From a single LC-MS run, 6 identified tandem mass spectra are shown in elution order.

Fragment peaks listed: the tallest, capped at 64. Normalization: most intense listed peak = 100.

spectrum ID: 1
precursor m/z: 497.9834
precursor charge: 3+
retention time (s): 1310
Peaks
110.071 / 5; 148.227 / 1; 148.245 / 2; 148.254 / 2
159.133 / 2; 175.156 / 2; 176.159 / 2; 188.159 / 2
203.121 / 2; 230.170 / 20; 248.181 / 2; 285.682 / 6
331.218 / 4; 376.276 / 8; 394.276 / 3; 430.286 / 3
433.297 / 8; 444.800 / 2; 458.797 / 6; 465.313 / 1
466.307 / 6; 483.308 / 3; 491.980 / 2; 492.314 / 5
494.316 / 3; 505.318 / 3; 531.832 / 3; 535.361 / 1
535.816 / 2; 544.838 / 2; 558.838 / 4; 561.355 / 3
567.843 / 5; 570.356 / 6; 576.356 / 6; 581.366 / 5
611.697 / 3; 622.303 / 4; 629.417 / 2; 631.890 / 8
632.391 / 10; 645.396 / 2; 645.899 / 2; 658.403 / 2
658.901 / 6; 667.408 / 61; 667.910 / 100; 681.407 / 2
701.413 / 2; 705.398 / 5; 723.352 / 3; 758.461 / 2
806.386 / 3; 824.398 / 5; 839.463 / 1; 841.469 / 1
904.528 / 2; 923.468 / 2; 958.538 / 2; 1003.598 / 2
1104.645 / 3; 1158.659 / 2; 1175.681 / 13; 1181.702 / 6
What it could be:
- (tmt)-TVK(tmt)EAEK(tmt) [0.90]
Mods: a TMT 6/10/11-plex tag on the N-terminus, a TMT 6/10/11-plex tag on K3 and a TMT 6/10/11-plex tag on K7 | Explained intensity: 19% | Backbone bonds with an ion: 6 of 6 | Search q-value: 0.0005
Fragment assignments:
230.17 → tag ion
331.22 → b1
376.28 → y1
394.28 → b3^2+
430.29 → b2
458.80 → b4^2+
491.98 → parent-H2O^3+
494.32 → b5^2+
505.32 → y2
531.83 → y5^2+
558.84 → b6^2+
576.36 → y3
581.37 → y6^2+
705.40 → y4

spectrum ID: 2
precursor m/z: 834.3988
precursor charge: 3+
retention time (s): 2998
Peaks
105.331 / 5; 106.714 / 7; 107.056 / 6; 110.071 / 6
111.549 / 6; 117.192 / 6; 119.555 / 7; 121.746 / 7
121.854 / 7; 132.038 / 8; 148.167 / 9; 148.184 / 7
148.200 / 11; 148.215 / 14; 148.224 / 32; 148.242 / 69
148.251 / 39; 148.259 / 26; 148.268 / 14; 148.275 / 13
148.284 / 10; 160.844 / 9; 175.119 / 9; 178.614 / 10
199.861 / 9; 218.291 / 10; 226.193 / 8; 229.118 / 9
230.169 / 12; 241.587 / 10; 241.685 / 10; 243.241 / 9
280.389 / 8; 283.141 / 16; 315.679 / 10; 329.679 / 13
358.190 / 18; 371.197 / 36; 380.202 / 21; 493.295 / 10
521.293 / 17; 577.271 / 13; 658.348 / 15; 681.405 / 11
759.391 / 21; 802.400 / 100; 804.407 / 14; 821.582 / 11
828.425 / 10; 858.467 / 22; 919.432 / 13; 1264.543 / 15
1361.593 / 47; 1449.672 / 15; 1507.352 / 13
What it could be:
- (tmt)-SGFHTVPGQPGC(cam)QDINEC(cam)LR [0.99]
Mods: a TMT 6/10/11-plex tag on the N-terminus, carbamidomethylation on C12 and carbamidomethylation on C18 | Explained intensity: 34% | Backbone bonds with an ion: 10 of 19 | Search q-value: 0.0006
Fragment assignments:
110.07 → H immonium
175.12 → y1
230.17 → tag ion
283.14 → internal-PGQ
329.68 → b4^2+
371.20 → b5-H2O^2+
380.20 → b5^2+
493.30 → a3
521.29 → b3
577.27 → y4
658.35 → b4
759.39 → b5
804.41 → y6
858.47 → b6
919.43 → y7
1264.54 → y10
1361.59 → y11

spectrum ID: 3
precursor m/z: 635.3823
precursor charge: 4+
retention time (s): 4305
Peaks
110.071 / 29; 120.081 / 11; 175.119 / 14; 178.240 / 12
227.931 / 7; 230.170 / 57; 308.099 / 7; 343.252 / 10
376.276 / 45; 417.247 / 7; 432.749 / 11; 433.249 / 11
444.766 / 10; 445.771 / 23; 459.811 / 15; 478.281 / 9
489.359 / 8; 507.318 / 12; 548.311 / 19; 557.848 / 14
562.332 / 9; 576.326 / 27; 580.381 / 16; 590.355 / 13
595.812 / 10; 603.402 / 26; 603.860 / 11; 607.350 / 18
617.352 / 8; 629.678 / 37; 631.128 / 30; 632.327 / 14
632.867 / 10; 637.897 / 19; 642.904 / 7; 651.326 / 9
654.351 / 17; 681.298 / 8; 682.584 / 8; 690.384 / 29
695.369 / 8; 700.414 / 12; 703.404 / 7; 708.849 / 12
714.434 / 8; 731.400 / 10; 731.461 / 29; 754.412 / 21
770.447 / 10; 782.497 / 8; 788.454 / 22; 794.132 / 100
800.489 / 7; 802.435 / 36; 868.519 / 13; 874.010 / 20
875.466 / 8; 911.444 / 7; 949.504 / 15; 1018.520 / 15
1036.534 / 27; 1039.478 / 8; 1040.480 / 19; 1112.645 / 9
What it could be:
- (tmt)-K(tmt)TSDFNLDQLQGK(tmt)K(tmt) [0.99]
Mods: a TMT 6/10/11-plex tag on the N-terminus, a TMT 6/10/11-plex tag on K1, a TMT 6/10/11-plex tag on K13 and a TMT 6/10/11-plex tag on K14 | Explained intensity: 31% | Backbone bonds with an ion: 7 of 13 | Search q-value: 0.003
Fragment assignments:
120.08 → F immonium
230.17 → tag ion
376.28 → y1
445.77 → b4^2+
459.81 → y4^2+
576.33 → b6^2+
580.38 → y6^2+
631.13 → parent-NH3^4+
632.87 → b7^2+
637.90 → y7^2+
690.38 → b8^2+
754.41 → b9^2+
802.44 → b10-NH3^2+

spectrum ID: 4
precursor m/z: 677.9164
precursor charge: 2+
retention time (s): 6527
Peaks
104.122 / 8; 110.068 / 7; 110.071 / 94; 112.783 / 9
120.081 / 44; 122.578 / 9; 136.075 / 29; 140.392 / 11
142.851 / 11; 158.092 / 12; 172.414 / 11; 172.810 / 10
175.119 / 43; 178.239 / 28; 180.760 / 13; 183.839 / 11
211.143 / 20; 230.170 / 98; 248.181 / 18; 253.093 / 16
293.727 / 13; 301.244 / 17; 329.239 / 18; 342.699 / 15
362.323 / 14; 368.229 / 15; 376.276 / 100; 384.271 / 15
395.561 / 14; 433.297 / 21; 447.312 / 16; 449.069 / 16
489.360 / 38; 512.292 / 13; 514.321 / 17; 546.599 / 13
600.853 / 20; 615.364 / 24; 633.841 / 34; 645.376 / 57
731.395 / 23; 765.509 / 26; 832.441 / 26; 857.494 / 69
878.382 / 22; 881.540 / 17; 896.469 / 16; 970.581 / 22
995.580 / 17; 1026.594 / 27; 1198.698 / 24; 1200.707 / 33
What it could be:
- (tmt)-VGQTLELPLR [0.99]
Mods: a TMT 6/10/11-plex tag on the N-terminus | Explained intensity: 28% | Backbone bonds with an ion: 6 of 9 | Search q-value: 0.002
Fragment assignments:
158.09 → y1-NH3
175.12 → y1
230.17 → tag ion
301.24 → a1
329.24 → b1
368.23 → y3-NH3
514.32 → b3
615.36 → b4
857.49 → b6
970.58 → b7
1026.59 → y9

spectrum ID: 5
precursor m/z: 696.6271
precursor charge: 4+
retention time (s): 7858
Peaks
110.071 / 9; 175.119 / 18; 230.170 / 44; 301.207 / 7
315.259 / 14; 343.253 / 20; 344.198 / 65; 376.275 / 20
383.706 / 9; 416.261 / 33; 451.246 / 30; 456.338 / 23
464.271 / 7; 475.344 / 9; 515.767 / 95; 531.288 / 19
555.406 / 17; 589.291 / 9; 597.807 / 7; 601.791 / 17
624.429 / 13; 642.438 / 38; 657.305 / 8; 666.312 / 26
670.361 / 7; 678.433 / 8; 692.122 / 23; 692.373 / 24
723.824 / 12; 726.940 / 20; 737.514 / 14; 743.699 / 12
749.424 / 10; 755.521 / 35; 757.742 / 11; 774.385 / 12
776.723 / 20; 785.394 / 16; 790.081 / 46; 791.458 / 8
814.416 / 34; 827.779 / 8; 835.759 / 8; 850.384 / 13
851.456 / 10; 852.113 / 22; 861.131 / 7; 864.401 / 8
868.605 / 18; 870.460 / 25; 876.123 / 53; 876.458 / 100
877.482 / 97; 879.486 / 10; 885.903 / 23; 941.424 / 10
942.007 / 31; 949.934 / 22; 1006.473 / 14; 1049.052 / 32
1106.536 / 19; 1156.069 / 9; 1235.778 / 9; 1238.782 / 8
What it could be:
- (tmt)-ILVSLLQANRDEGDEVDRDLAGR [0.99]
Mods: a TMT 6/10/11-plex tag on the N-terminus | Explained intensity: 75% | Backbone bonds with an ion: 17 of 22 | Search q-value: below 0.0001
Fragment assignments:
175.12 → y1
230.17 → tag ion
315.26 → a1
343.25 → b1
344.20 → y6^2+
416.26 → y4
451.25 → y8^2+
456.34 → b2
515.77 → y9^2+
531.29 → y5
555.41 → b3
601.79 → y11^2+
624.43 → b4-H2O
642.44 → b4
657.31 → y12-H2O^2+
666.31 → y12^2+
670.36 → y6-NH3
692.12 → parent-H2O^4+
692.37 → parent-NH3^4+
723.82 → y13^2+
726.94 → b11^2+
737.51 → b5-H2O
743.70 → y20^3+
755.52 → b5
776.72 → y21^3+
785.39 → y7-NH3
790.08 → b19^3+
791.46 → b12^2+
814.42 → y22^3+
827.78 → b20^3+
850.38 → y15-NH3^2+
851.46 → b21^3+
868.61 → b6
870.46 → b22^3+
877.48 → b14^2+
885.90 → y16-NH3^2+
942.01 → b15^2+
949.93 → y17-NH3^2+
1006.47 → y18-NH3^2+
1049.05 → b17^2+
1106.54 → y20-NH3^2+
1156.07 → y21-NH3^2+

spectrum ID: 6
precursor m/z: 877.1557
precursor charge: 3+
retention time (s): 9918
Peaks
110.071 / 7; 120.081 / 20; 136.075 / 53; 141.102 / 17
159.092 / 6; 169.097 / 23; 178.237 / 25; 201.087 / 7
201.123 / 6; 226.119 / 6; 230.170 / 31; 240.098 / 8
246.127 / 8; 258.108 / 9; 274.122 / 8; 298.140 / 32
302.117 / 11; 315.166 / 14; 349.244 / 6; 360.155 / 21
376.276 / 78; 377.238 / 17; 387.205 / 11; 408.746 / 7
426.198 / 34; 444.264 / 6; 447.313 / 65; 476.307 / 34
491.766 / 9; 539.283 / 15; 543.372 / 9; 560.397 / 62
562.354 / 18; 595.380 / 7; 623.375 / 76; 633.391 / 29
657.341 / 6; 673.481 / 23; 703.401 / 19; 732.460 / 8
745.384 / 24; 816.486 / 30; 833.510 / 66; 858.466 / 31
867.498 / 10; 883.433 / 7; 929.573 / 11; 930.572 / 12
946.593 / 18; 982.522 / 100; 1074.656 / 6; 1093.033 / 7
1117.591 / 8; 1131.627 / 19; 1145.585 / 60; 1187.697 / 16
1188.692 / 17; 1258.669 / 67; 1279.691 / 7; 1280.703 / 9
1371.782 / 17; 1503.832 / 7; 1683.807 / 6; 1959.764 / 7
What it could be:
- (tmt)-FVFPFDYLPAEQLC(cam)IIAK(tmt) [0.99]
Mods: a TMT 6/10/11-plex tag on the N-terminus, carbamidomethylation on C14 and a TMT 6/10/11-plex tag on K18 | Explained intensity: 77% | Backbone bonds with an ion: 14 of 17 | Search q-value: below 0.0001
Fragment assignments:
120.08 → F immonium
136.08 → Y immonium
141.10 → internal-PA-CO
169.10 → internal-PA
201.09 → internal-AE
230.17 → tag ion
240.10 → internal-EQ-H2O
246.13 → internal-LC(cam)-CO
258.11 → internal-EQ
274.12 → internal-LC(cam)
298.14 → internal-PAE
349.24 → a1
360.16 → internal-PFD
376.28 → y1
377.24 → b1
387.21 → internal-LC(cam)I
408.75 → y5-NH3^2+
426.20 → internal-PAEQ
447.31 → y2
476.31 → b2
539.28 → internal-PAEQL
543.37 → y3-NH3
560.40 → y3
595.38 → a3
623.38 → b3
673.48 → y4
816.49 → y5-NH3
833.51 → y5
867.50 → b5
929.57 → y6-NH3
930.57 → y6-NH3 13C
946.59 → y6
982.52 → b6
1074.66 → y7
1117.59 → a7
1145.59 → b7
1258.67 → b8
1371.78 → y10

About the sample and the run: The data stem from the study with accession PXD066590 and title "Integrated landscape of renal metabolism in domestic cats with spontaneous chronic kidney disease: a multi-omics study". Material from Felis catus was analysed. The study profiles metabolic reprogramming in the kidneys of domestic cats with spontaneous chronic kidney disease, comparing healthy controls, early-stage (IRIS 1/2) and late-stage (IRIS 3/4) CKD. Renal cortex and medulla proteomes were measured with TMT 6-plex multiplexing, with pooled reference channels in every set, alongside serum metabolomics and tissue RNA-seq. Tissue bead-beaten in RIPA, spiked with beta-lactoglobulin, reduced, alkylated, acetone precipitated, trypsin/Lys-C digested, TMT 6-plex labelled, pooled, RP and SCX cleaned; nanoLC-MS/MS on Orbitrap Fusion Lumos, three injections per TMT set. Recorded for this sample: material: kidney medulla. Digestion: trypsin. Instrument for these spectra: Orbitrap Fusion Lumos.